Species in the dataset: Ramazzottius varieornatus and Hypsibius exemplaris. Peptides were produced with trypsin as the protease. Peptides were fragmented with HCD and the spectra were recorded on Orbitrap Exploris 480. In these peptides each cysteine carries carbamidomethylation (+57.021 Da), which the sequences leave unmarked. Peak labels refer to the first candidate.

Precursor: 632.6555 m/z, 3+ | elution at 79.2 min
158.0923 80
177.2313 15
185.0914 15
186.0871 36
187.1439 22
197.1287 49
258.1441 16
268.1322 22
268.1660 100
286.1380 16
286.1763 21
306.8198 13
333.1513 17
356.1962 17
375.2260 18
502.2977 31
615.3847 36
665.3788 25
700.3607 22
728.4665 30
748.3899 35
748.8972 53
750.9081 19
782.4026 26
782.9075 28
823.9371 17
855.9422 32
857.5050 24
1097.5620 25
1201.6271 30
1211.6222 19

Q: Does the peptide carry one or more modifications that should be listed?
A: Yes, specifically oxidation on M5.

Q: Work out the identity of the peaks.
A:
502.2977 y4
615.3847 y5 +L
728.4665 y6 +L
857.5050 y7 +E
1201.6271 y10 +SEQ
665.3788 y11 2+ +K
782.4026 y13 2+ +SM[Oxidation]
855.9422 y14 2+ +F
186.0871 b2 +NA
333.1513 b3 +F
1097.5620 y9-NH3
823.9371 y14-CH4SO 2+
158.0923 a2
782.9075 y13 2+ 13C

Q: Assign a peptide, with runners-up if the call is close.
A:
1. NAFSM[Oxidation]KSEQELLNQLK (confidence 99%)

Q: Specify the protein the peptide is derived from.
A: Vitellogenin (RvY_01073-1, A0A1D1UL42, Ramazzottius varieornatus), residues 1245 to 1260.

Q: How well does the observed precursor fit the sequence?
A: The error is -0.6 ppm, given a calculated m/z of 632.6559.